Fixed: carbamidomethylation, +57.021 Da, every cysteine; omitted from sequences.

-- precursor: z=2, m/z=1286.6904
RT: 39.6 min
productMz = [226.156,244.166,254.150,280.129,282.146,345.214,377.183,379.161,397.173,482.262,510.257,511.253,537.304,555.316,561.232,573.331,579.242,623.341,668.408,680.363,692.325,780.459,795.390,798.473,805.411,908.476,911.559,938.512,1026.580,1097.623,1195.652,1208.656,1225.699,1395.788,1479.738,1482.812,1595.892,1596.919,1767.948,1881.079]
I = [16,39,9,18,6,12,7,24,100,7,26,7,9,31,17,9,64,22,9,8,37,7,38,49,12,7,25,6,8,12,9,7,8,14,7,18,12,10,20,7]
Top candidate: (-17.03)-QAPPSDLLGDLSGLQADLPKDLTPK [good]
PTMs: cyclisation to pyroglutamate on the N-terminus
Matched intensity: 79%
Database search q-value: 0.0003
From protein: LysM domain-containing protein (NITMOv2_2298, A0A0K2GCW8)
Residues: 131-155
Stretches of unproven order: Q1-A2, S5-D6, G9-D10, G13-Q15, P19-K20, D21-L22, P24-K25
Matched peaks: 226.156 is y2-H2O; 244.166 is y2; 280.129 is b3; 282.146 is int. PPS; 345.214 is y3; 377.183 is b4; 397.173 is int. PPSD; 510.257 is int. PPSDL; 555.316 is y5-H2O; 561.232 is b6-H2O; 573.331 is y5; 579.242 is b6; 623.341 is int. PPSDLL; 692.325 is b7; 780.459 is y7-H2O; 798.473 is y7; 805.411 is b8; 911.559 is y8; 1026.580 is y9; 1097.623 is y10; 1195.652 is y23²⁺; 1208.656 is y11-NH3; 1395.788 is y13; 1482.812 is y14; 1595.892 is y15; 1767.948 is y17

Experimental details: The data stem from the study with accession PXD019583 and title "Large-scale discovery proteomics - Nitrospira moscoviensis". The sample comes from Nitrospira moscoviensis. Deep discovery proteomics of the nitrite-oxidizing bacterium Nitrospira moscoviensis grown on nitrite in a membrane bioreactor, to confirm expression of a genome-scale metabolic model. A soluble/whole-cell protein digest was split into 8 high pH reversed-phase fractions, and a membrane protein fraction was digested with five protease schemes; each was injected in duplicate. Sample conditions: strain: M-1; genome: NZ_CP011801.1; material: cells; medium: NOB mineral salts medium with nitrite; setting: membrane bioreactor, steady state; extract: membrane protein fraction (DDM solubilised). The digesting enzyme was trypsin. Spectra were acquired on Q Exactive.